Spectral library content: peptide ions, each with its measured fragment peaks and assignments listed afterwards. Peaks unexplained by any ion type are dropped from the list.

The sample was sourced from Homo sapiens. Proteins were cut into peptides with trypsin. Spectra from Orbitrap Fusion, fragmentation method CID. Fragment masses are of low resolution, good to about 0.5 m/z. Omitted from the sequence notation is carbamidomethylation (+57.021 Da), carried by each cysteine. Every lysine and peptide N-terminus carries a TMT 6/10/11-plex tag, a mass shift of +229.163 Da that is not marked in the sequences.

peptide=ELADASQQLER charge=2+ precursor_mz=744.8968
831.41|100 "y7"
658.32|86 "b4"
736.03|49 "prec-H2O++"
1314.48|22 "b10"
359.24|20 "b1"
1017.25|18 "y9"
729.41|18 "b5"
946.60|17 "y8"
472.39|17 "b2"
926.47|14 "b7-H2O"
543.36|11 "b3"
659.30|9 "b4 isotope"
944.40|9 "b7"
816.60|9 "b6"
331.24|9 "a1"
How sure: very strong